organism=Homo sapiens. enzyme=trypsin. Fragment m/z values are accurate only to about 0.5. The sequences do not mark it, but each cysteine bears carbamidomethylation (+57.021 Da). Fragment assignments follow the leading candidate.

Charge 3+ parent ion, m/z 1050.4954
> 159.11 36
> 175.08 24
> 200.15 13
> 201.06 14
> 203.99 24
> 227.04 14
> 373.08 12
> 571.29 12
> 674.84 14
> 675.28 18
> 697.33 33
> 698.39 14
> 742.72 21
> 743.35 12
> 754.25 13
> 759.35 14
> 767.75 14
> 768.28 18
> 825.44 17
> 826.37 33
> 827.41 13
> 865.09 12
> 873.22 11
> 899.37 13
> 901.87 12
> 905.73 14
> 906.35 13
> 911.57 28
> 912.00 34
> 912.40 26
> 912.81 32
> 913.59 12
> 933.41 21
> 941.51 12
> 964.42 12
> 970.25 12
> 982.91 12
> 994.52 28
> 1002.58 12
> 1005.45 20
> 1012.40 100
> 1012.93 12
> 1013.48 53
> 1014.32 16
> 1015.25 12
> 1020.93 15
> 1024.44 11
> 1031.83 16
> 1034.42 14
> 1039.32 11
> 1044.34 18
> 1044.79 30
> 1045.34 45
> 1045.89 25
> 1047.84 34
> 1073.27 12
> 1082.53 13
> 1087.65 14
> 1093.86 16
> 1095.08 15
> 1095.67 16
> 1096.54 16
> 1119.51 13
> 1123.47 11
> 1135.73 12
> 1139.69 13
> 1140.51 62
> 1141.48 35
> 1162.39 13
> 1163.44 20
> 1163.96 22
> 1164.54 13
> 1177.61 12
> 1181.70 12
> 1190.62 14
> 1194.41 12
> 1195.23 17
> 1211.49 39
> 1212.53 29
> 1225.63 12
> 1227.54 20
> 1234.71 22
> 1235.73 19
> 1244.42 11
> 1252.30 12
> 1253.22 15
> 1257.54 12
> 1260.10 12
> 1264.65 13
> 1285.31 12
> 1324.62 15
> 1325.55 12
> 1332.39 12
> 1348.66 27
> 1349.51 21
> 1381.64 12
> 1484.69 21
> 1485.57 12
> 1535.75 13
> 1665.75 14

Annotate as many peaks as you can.
y1 = 175.08, y6 = 697.33, y7 = 826.37, y8 = 1012.40, y9 = 1140.51, y10 = 1211.49, y11 = 1324.62, y12 = 1484.69, y14^2+ = 901.87, y23^3+ = 912.00, b12 = 1234.71, b13 = 1348.66, b13^2+ = 674.84, b15 = 1665.75, b17^2+ = 970.25, b18^2+ = 1005.45, b21^2+ = 1227.54, y9-NH3 = 1123.47, b14^2+ or y19^3+ = 767.75, precursor-H2O^3+ = 1044.79, immonium W = 159.11, y6 M+1 = 698.39, y7 M+1 = 827.41, y9 M+1 = 1141.48, y10 M+1 = 1212.53, b12 M+1 = 1235.73, y11 M+1 = 1325.55, b13 M+1 = 1349.51, y12 M+1 = 1485.57

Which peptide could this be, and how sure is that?
LGMDGYRGISLANWMCLAKWESGYNTR 99%

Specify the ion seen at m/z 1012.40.
At m/z 1012.40 the ion is y8, which denotes the last 8 residues (WESGYNTR), charge 1+.

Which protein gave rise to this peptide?
Lysozyme C (LYZ, P61626), residues 33 to 59.

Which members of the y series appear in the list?
y1, y6, y7, y8, y9, y10, y11, y12, y14 and y23.